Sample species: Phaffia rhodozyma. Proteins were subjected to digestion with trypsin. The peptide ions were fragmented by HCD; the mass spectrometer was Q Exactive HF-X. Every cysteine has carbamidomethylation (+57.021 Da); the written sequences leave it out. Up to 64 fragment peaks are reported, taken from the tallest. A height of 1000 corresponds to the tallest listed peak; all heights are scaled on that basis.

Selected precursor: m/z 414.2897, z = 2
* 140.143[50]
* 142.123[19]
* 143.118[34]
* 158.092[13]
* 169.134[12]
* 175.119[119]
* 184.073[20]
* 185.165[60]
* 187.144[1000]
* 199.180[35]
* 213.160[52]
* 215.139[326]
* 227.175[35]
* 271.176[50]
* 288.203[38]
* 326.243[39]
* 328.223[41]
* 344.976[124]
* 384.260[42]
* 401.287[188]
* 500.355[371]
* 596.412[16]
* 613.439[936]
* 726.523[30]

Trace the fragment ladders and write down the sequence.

A neutral mass of 826.565 Da follows from the precursor at m/z 414.2897 with charge 2+.

y ladder as read from the C-terminus, with water plus a proton (19.018) as the base:
y1 175.119: +156.101 = R
y2 288.203: +113.084 = L/I
y3 401.287: +113.084 = L/I
y4 500.355: +99.068 = V
y5 613.439: +113.084 = L/I
y6 726.523: +113.084 = L/I
Delta mass, final y ion to intact peptide (MH+): 101.05 = T

Series: b; read from: N-terminus; start: a proton (1.007):
b2 215.139: +214.132 = possibly L/I + T (order not shown)
b3 328.223: +113.084 = L/I

Match: TLLVLLR, calculated mass 826.564 Da. The ladders do not distinguish L from I.

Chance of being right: 0.99
Peak assignments:
y(1) 175.119
y(2) 288.203
y(3) 401.287
y(4) 500.355
y(5) 613.439
y(6) 726.523
b(2) 215.139
b(3) 328.223
y(1)-NH3 158.092
y(2)-NH3 271.176
y(3)-NH3 384.260
y(5)-NH3 596.412
a(2) 187.144
int(LV-CO) 185.165
int(LL-CO) 199.180
int(LV) 213.160
int(LL) 227.175
int(LLV) 326.243